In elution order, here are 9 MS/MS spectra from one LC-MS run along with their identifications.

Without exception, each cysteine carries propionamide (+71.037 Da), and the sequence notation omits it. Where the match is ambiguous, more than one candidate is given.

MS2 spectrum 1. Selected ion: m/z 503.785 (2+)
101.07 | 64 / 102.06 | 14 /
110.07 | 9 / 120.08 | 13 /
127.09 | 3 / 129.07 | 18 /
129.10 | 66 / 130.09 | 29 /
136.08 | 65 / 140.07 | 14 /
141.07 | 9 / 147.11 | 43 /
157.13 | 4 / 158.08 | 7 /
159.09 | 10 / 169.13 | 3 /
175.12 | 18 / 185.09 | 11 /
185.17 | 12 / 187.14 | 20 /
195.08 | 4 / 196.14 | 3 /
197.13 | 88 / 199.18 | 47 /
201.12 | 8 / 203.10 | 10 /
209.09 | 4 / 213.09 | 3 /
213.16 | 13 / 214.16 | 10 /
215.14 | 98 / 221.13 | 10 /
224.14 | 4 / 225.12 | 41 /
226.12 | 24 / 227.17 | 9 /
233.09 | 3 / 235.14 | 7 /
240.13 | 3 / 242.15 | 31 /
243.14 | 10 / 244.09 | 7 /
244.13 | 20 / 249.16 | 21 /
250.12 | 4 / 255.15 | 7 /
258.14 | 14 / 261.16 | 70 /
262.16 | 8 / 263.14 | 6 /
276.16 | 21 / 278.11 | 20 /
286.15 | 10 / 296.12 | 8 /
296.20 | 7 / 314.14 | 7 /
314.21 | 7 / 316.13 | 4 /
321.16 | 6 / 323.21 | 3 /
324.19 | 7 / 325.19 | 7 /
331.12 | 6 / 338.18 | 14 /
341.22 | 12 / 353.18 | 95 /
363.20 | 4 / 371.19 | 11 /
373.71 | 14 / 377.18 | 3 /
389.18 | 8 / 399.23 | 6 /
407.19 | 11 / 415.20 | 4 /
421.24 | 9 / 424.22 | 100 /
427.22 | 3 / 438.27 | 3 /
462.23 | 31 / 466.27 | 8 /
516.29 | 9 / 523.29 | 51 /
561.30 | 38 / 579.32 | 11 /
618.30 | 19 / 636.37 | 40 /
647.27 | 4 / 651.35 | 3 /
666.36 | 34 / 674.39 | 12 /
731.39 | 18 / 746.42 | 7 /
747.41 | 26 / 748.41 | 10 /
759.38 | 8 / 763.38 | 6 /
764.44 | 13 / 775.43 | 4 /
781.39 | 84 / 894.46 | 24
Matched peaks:
y1: 147.11
y2: 261.16
y3: 424.22
y4: 523.29
y5: 636.37
b2: 243.14
b3: 371.19
b6: 746.42
y1-H2O: 129.10
y1-NH3: 130.09
y2-NH3: 244.13
y3-NH3: 407.19
y6-NH3: 747.41
b2-H2O: 225.12
b3-H2O: 353.18
b4-H2O: 466.27
a1: 102.06
a2: 215.14
QLV internal: 341.22
VYN internal: 377.18
imm Q: 101.07
imm Y: 136.08
Hits:
- ELQLVYNK, 99%
Modified residues: none | Monoisotopic mass: 1005.5495 Da

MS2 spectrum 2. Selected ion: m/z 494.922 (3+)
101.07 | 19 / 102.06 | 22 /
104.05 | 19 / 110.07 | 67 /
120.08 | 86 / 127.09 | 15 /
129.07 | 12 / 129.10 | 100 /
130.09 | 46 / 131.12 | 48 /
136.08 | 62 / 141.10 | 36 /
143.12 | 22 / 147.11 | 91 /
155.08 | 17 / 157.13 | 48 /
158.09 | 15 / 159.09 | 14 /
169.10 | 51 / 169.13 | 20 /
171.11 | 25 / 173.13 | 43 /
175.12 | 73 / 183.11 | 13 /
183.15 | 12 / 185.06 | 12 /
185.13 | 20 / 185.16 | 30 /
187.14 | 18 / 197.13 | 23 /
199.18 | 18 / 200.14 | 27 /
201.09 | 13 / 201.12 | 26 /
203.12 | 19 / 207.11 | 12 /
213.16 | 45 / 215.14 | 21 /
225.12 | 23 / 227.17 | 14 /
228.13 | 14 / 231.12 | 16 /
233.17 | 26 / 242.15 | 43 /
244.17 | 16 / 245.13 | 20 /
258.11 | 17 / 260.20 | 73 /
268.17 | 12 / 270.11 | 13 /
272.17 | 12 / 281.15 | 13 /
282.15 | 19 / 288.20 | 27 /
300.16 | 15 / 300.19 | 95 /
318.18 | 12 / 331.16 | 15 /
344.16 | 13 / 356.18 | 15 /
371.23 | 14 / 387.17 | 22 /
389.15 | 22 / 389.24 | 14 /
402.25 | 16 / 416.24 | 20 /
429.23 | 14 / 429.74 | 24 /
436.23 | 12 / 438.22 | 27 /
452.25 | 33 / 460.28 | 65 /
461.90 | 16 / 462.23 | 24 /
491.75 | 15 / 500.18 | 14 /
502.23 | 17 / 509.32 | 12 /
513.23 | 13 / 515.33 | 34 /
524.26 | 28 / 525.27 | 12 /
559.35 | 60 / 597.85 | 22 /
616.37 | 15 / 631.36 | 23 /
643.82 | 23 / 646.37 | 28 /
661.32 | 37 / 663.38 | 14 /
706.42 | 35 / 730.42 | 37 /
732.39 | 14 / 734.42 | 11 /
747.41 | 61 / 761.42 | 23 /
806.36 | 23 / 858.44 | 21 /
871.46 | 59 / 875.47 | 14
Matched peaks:
y1: 175.12
y3: 524.26
y4: 661.32
y4^2+: 331.16
y6: 871.46
y6^2+: 436.23
y10^2+: 643.82
y11^3+: 461.90
b2: 197.13
y1-NH3: 158.09
y7-NH3^2+: 491.75
a2: 169.13
imm Q: 101.07
imm E: 102.06
imm H: 110.07
imm Y: 136.08
imm W: 159.09
y11^3+ iso1: 462.23
Hits:
- VPGTEQPLHYWR, 90%
Modified residues: none | Monoisotopic mass: 1481.7415 Da

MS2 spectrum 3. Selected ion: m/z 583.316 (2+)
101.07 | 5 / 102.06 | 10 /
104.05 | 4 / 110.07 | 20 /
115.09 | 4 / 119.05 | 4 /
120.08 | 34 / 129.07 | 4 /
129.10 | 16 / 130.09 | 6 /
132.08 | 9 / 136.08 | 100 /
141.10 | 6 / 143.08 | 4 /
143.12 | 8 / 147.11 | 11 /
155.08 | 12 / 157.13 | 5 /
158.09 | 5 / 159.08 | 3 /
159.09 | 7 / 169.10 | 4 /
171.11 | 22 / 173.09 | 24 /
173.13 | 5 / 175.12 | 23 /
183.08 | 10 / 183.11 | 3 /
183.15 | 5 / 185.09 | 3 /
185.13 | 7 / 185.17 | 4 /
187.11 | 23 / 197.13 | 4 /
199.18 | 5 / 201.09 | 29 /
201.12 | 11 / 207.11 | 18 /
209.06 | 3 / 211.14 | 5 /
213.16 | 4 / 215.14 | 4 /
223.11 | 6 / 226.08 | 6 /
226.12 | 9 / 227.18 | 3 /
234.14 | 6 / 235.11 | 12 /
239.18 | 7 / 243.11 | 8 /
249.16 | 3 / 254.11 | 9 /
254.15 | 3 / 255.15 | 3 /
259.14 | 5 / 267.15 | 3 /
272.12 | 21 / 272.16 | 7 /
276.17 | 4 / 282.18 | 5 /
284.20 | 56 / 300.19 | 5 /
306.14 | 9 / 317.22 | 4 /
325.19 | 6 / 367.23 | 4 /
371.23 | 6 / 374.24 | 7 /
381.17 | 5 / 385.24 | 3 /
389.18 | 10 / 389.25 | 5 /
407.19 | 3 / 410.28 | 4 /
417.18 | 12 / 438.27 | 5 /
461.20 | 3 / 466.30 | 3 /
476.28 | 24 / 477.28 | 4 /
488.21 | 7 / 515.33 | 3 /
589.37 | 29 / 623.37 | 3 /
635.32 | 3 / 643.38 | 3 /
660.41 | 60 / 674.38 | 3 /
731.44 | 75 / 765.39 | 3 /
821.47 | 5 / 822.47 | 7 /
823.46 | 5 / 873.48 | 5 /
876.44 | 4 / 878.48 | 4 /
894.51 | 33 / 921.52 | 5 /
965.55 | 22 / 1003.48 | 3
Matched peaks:
y1: 175.12
y2: 276.17
y3: 389.25
y4: 476.28
y5: 589.37
y6: 660.41
y7: 731.44
y8: 894.51
y9: 965.55
b2: 201.09
b3: 272.12
y1-NH3: 158.09
y2-NH3: 259.14
y6-NH3: 643.38
b2-H2O: 183.08
b3-H2O: 254.11
b4-H2O: 417.18
b5-H2O: 488.21
a1: 102.06
a2: 173.09
AA-CO internal: 115.09
AA internal: 143.08
AL-CO internal: 157.13
LS-CO internal: 173.13
LS-H2O internal: 183.11
AL internal: 185.13
LT-H2O internal: 197.13
LS internal: 201.12
AY-CO internal: 207.11
LT internal: 215.14
AY internal: 235.11
ALS-H2O internal: 254.15
ALS internal: 272.16
AAY internal: 306.14
ALSL internal: 385.24
imm Y: 136.08
Hits:
- EAAYAALSLTR, 99%
Modified residues: none | Monoisotopic mass: 1164.6139 Da

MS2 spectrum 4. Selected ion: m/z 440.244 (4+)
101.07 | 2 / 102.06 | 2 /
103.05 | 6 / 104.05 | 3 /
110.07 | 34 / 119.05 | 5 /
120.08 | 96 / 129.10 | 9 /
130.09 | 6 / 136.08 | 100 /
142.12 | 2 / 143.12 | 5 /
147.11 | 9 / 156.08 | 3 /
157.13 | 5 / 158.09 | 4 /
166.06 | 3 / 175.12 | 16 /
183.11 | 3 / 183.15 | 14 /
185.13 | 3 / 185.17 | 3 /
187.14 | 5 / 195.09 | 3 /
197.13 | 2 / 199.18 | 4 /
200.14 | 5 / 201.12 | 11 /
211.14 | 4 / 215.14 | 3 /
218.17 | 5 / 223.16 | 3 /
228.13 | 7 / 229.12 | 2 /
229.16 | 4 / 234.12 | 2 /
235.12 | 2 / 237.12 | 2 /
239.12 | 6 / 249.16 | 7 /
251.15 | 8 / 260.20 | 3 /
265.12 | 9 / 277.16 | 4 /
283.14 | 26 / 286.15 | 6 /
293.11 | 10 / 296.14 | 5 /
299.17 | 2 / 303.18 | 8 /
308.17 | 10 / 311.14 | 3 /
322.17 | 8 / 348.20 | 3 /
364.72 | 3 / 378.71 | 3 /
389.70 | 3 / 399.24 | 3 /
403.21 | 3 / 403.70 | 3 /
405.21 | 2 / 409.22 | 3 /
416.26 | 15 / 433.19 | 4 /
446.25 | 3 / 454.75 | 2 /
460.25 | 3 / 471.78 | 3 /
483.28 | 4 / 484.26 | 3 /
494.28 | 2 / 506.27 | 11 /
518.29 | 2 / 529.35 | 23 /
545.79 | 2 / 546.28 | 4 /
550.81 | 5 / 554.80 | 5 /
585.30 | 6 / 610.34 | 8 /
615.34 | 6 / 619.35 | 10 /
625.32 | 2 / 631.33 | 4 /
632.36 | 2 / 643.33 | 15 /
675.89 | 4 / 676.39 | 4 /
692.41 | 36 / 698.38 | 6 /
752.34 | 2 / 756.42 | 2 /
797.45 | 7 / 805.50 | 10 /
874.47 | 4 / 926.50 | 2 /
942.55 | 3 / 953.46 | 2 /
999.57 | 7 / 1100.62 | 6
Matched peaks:
y1: 175.12
y2: 303.18
y3: 416.26
y4: 529.35
y5: 692.41
y6: 805.50
y7: 942.55
y7^2+: 471.78
y8: 999.57
y9: 1100.62
y9^2+: 550.81
y10^2+: 619.35
y11^2+: 675.89
y12^3+: 483.28
b2: 311.14
b8: 953.46
y1-NH3: 158.09
y2-NH3: 286.15
y3-NH3: 399.24
y10-H2O^2+: 610.34
a2: 283.14
PL-CO internal: 183.15
GH internal: 195.09
PL internal: 211.14
LH-CO internal: 223.16
HT internal: 239.12
IY-CO internal: 249.16
LH internal: 251.15
IY internal: 277.16
HTG internal: 296.14
GHI internal: 308.17
PLH internal: 348.20
LHTG internal: 409.22
HTGH internal: 433.19
PLHTG internal: 506.27
PLHTGH internal: 643.33
imm Q: 101.07
imm H: 110.07
imm F: 120.08
imm Y: 136.08
y11^2+ iso1: 676.39
Hits:
- FYPLHTGHIYLIQR, 99%
Modified residues: none | Monoisotopic mass: 1756.9413 Da
Apparently also in the isolation window: GGIYEVLTHAEK (3+, m/z 439.57): y1 147.11, b3 228.13, y4 484.26, y5 585.30, y6 698.38, y7 797.45, y8 926.50

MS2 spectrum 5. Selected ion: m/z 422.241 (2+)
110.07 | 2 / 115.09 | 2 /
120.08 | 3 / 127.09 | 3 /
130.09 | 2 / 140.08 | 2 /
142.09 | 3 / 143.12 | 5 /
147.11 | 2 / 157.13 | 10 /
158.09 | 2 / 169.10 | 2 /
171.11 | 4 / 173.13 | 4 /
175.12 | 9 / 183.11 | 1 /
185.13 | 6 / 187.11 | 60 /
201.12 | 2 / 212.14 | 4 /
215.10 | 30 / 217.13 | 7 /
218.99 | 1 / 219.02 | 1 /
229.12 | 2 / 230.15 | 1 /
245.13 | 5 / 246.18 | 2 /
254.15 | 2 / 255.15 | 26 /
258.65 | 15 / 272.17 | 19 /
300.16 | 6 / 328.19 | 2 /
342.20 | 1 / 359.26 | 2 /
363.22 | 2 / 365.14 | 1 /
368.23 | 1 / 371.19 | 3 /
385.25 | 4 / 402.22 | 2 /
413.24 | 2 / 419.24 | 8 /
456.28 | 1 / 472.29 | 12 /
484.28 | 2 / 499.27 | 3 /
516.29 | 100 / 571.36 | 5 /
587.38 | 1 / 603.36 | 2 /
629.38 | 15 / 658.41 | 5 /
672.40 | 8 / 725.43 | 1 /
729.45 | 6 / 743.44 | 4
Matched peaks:
y1: 175.12
y2: 272.17
y3: 419.24
y4: 516.29
y4^2+: 258.65
y5: 629.38
b2: 215.10
b3: 328.19
y1-NH3: 158.09
y2-NH3: 255.15
y3-NH3: 402.22
y4-NH3: 499.27
a2: 187.11
prec-H2O^2+: 413.24
PF-CO internal: 217.13
PF internal: 245.13
imm F: 120.08
Hits:
- DVIPFPR, 98%
Modified residues: none | Monoisotopic mass: 842.4650 Da
Apparently also in the isolation window: LAALDLVK (2+, m/z 421.77): y1 147.11, b2 185.13, y2 246.18, y3 359.26, b5 484.28, y5 587.38, y6 658.41, y7 729.45

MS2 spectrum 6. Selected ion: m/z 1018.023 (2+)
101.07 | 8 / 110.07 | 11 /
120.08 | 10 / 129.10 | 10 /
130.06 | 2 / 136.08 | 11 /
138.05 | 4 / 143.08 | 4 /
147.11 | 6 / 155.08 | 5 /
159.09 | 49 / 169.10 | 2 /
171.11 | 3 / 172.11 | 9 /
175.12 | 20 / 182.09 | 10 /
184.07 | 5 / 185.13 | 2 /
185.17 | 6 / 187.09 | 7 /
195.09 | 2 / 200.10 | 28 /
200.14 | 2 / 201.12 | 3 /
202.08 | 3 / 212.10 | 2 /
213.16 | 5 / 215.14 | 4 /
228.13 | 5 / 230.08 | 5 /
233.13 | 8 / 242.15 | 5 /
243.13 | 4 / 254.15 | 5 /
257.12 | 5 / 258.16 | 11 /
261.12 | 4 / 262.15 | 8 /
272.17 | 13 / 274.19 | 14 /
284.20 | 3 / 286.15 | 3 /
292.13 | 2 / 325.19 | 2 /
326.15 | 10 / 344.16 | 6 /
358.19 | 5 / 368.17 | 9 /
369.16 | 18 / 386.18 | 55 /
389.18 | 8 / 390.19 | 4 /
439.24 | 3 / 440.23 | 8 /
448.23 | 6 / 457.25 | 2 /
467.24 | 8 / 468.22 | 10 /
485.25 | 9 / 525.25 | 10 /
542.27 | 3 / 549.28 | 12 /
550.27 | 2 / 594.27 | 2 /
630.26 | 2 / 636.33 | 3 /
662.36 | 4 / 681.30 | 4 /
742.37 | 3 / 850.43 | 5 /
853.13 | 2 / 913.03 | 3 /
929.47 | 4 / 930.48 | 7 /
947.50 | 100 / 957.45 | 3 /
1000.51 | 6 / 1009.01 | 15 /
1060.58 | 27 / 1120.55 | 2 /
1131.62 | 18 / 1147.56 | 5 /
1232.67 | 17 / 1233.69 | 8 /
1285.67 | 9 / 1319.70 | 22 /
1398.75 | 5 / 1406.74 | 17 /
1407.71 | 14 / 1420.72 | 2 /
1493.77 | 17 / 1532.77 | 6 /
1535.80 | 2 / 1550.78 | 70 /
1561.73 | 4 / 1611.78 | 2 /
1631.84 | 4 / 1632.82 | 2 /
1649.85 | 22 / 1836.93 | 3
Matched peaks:
y1: 175.12
y2: 262.15
y3: 448.23
y4: 549.28
y8: 947.50
y9: 1060.58
y10: 1131.62
y11: 1232.67
y12: 1319.70
y13: 1406.74
y14: 1493.77
y15: 1550.78
y16: 1649.85
b2: 200.10
b3: 386.18
b4: 485.25
b5: 542.27
y8-NH3: 930.48
y15-H2O: 1532.77
y16-H2O: 1631.84
y16-NH3: 1632.82
b2-H2O: 182.09
b3-H2O: 368.17
b3-NH3: 369.16
b4-H2O: 467.24
b4-NH3: 468.22
b5-NH3: 525.25
a1: 101.07
a2: 172.11
a3: 358.19
prec-H2O^2+: 1009.01
AL internal: 185.13
TI internal: 215.14
WV-CO internal: 258.16
WV internal: 286.15
imm W: 159.09
Hits:
- QAWVGSSSTALPSTITWSR, 99%
Modified residues: none | Monoisotopic mass: 2034.0171 Da

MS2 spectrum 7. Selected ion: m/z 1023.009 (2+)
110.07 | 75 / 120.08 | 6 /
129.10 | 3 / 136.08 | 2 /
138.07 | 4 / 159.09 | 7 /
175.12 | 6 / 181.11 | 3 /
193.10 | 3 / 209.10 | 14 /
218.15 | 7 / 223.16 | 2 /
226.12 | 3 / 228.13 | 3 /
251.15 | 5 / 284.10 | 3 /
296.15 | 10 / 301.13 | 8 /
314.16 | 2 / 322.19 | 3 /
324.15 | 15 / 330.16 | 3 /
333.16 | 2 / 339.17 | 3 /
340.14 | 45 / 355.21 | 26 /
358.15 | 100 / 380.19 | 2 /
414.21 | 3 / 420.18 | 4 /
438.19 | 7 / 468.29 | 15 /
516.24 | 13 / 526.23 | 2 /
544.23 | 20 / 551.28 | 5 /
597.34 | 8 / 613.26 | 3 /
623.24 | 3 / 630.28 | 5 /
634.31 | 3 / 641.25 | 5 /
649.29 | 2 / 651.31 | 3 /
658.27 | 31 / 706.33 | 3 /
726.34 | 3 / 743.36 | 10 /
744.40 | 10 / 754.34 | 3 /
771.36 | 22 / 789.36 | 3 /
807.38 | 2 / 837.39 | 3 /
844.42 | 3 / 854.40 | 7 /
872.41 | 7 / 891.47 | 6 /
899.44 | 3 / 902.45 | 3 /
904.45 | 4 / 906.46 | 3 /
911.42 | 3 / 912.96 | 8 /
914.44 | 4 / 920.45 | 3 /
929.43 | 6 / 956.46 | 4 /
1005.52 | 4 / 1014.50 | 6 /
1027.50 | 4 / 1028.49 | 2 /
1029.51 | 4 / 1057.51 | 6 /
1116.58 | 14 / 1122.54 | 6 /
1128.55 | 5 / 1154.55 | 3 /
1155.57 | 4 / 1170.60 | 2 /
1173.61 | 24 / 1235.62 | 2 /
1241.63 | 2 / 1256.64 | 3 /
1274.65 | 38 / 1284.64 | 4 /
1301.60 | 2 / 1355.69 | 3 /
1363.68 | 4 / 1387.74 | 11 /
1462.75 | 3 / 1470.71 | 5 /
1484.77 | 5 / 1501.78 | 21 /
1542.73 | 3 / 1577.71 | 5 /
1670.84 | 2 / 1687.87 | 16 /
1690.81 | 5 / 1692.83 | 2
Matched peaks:
y2: 218.15
y3: 355.21
y4: 468.29
y5: 597.34
y6: 744.40
y7: 891.47
y9: 1116.58
y10: 1173.61
y11: 1274.65
y12: 1387.74
y13: 1501.78
y14: 1687.87
y14^2+: 844.42
y15^2+: 912.96
b3: 358.15
b4: 544.23
b5: 658.27
b6: 771.36
b7: 872.41
b8: 929.43
b10: 1154.55
b11: 1301.60
b11^2+: 651.31
b13: 1577.71
b13^2+: 789.36
b14: 1690.81
b15^2+: 914.44
y1-H2O: 129.10
y11-H2O: 1256.64
y13-NH3: 1484.77
y14-NH3: 1670.84
y15-NH3^2+: 904.45
b3-H2O: 340.14
b4-H2O: 526.23
b5-NH3: 641.25
b6-NH3: 754.34
b7-H2O: 854.40
b8-H2O: 911.42
b14-NH3^2+: 837.39
a2: 193.10
a3: 330.16
a4: 516.24
a5: 630.28
a6: 743.36
prec-NH3^2+: 1014.50
HA-CO internal: 181.11
HA internal: 209.10
LH-CO internal: 223.16
PQ internal: 226.12
NI internal: 228.13
LH internal: 251.15
HW-CO internal: 296.15
YH internal: 301.13
LHA internal: 322.19
HW internal: 324.15
ELH internal: 380.19
WNI internal: 414.21
HWN internal: 438.19
HWNI internal: 551.28
imm H: 110.07
imm F: 120.08
imm Y: 136.08
imm W: 159.09
Hits:
- GYHWNITGPQFFELHAK, 99%
Modified residues: none | Monoisotopic mass: 2043.9955 Da

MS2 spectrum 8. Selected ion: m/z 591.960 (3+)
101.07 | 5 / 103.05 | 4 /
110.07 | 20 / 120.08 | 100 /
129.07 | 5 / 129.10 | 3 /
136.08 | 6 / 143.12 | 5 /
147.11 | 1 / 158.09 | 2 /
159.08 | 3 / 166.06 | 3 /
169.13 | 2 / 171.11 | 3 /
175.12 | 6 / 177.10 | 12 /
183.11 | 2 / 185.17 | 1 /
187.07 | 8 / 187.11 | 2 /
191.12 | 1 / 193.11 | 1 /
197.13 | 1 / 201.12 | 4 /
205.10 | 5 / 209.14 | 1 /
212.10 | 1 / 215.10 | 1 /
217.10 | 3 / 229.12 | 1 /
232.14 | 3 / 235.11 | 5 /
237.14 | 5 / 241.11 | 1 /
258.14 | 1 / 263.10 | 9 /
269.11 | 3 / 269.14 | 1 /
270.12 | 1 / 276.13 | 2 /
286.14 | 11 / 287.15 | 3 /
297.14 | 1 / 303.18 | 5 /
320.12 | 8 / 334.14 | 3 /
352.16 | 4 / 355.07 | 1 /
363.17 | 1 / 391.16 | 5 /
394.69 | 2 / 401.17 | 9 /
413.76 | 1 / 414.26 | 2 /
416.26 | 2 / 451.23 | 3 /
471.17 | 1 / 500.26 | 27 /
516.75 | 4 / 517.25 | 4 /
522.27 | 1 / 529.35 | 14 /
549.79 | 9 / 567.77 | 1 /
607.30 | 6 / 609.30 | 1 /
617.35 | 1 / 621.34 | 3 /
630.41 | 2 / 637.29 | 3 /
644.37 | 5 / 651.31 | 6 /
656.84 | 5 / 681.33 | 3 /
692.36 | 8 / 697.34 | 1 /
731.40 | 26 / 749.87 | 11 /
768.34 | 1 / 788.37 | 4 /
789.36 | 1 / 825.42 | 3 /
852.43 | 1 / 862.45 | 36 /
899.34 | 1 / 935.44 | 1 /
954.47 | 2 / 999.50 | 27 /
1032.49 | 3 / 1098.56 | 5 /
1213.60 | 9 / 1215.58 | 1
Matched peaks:
y1: 175.12
y2: 232.14
y3: 303.18
y4: 416.26
y5: 529.35
y6: 644.37
y7: 731.40
y8: 862.45
y9: 999.50
y9^2+: 500.26
y10^2+: 549.79
y11: 1213.60
y11^2+: 607.30
y12^2+: 656.84
y13^2+: 692.36
y14^2+: 749.87
b2: 129.07
b3: 276.13
b4: 391.16
y1-NH3: 158.09
a2: 101.07
a4: 363.17
AV-CO internal: 143.12
DA-CO internal: 159.08
AV internal: 171.11
GF-CO internal: 177.10
DA internal: 187.07
VD-CO internal: 187.11
DL-CO internal: 201.12
GF internal: 205.10
VH-CO internal: 209.14
VD internal: 215.10
DL internal: 229.12
FD-CO internal: 235.11
VH internal: 237.14
HM-CO internal: 241.11
FD internal: 263.10
HM internal: 269.11
DAV internal: 286.14
GFD internal: 320.12
FDA internal: 334.14
DVH internal: 352.16
DAVD internal: 401.17
imm H: 110.07
imm F: 120.08
Hits:
- AGFDAVDVHMSDLLAGR, 99%
Modified residues: none | Monoisotopic mass: 1772.8516 Da
Apparently also in the isolation window: QWVIDTPFHAEFER (3+, m/z 592.29): y3 451.23, y5 651.31, y6 788.37, y7 935.44, y8 1032.49

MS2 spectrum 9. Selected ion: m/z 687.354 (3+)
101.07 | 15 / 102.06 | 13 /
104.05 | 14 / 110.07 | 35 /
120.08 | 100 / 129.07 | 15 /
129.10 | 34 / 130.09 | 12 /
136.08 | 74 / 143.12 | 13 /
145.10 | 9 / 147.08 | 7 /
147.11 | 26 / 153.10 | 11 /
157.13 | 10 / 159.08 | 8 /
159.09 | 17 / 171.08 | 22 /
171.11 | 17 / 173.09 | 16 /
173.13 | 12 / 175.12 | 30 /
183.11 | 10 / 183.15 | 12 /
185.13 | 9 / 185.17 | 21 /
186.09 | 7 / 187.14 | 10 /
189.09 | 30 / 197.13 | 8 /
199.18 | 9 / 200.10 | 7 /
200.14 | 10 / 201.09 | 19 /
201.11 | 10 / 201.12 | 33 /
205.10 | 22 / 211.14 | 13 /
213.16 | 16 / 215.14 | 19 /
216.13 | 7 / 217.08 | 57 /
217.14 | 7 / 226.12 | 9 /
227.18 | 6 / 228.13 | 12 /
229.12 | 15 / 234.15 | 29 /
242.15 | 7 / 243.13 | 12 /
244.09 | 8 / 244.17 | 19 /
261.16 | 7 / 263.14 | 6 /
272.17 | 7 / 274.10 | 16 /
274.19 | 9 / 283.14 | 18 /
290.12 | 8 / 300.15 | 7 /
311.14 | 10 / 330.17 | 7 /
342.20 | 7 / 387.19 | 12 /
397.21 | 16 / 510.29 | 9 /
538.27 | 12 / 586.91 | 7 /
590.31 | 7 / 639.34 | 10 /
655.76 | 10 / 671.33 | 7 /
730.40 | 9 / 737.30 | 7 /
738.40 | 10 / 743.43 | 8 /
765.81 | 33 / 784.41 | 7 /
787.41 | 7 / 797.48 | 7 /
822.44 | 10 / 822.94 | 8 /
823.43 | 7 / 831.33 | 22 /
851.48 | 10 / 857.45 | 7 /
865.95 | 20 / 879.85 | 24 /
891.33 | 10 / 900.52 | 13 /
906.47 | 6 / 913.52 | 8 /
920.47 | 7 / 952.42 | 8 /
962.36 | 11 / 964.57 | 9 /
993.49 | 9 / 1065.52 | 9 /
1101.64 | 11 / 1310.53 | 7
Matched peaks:
y1: 147.11
y2: 234.15
y3: 397.21
y4: 510.29
y5: 639.34
y6: 738.40
y7: 851.48
y8: 964.57
y9: 1101.64
y14^2+: 822.44
y15^2+: 865.95
b2: 217.08
b3: 330.17
y1-H2O: 129.10
y1-NH3: 130.09
y2-H2O: 216.13
y15-NH3^2+: 857.45
b15-H2O^2+: 823.43
a2: 189.09
SAD internal: 274.10
ADI internal: 300.15
IVE internal: 342.20
DLSA internal: 387.19
imm E: 102.06
imm H: 110.07
imm Y: 136.08
Hits:
- TDLSADINEHLIVELYSK, 90%
Modified residues: none | Monoisotopic mass: 2059.0474 Da

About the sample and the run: The digestion used trypsin. Acquisition instrument: Q Exactive.